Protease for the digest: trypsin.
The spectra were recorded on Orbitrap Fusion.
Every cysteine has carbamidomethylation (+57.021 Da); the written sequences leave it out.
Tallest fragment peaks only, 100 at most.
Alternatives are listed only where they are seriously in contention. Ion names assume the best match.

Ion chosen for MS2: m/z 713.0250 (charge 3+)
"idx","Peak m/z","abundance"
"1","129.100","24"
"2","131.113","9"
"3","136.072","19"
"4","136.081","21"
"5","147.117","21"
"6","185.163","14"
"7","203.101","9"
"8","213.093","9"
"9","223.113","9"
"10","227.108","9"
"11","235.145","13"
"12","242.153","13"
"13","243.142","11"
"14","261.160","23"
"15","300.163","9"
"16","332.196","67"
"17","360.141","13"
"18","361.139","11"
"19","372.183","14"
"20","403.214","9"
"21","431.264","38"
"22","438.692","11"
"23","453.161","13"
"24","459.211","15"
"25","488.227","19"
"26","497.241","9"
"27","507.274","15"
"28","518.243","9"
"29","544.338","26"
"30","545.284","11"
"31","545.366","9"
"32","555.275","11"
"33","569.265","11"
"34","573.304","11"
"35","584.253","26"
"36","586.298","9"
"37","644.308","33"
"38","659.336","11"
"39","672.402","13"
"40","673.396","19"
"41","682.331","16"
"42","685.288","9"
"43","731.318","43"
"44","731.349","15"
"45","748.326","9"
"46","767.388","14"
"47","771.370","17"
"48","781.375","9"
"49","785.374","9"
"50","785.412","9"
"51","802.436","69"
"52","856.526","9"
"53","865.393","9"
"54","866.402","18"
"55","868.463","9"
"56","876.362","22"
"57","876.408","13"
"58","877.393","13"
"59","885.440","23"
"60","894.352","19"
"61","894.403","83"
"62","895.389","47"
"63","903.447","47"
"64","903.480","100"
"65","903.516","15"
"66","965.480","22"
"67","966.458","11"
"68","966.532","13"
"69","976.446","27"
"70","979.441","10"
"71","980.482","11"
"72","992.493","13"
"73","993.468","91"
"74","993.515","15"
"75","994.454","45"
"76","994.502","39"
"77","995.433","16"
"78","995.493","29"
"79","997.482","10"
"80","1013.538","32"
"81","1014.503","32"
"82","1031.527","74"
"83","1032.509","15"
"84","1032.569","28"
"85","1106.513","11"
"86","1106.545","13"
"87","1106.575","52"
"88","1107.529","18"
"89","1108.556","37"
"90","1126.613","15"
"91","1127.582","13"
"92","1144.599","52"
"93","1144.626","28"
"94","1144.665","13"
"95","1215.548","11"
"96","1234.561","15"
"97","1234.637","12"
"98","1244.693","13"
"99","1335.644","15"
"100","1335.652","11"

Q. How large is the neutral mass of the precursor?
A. Mass (neutral) 2136.053 Da, computed as (m/z − 1.00728) × 3.

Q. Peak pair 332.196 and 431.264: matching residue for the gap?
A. The residue mass of valine (V) is 99.068, which matches the gap of 99.068.

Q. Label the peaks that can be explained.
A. 261.16 -> y2+ +NK, 332.20 -> y3+ +A, 431.26 -> y4+ +V, 544.34 -> y5+ +L, 673.40 -> y6+ +E, 802.44 -> y7+ +E, 903.48 -> y8+ +T, 1031.53 -> y9+ +Q, 1144.63 -> y10+ +L, 644.31 -> b6+, 731.35 -> b7+ +S, 894.40 -> b8+ +Y, 993.47 -> b9+ +V, 497.24 -> b9++, 1106.55 -> b10+ +L, 1234.64 -> b11+ +Q, 1335.65 -> b12+ +T, 903.45 -> b16++, 785.41 -> y7-NH3+, 1013.54 -> y9-H2O+, 1014.50 -> y9-NH3+, 507.27 -> y9-H2O++, 1126.61 -> y10-H2O+, 1127.58 -> y10-NH3+, 876.41 -> b8-H2O+, 877.39 -> b8-NH3+, 976.45 -> b9-NH3+, 488.23 -> b9-H2O++, 659.34 -> b12-H2O++, 965.48 -> a9+, 360.14 -> TEE internal

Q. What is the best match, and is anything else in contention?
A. QGRSQSSYVLQTEELVANK
Confidence: secure, 99%

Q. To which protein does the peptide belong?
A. Semenogelin-2 (SEMG2, P0C7A5, Pongo pygmaeus), residues 187 to 205.

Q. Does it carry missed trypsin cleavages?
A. 1, on the C-terminal side of R3.

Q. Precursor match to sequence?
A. Theoretical m/z 713.0343; mass error -13.1 ppm.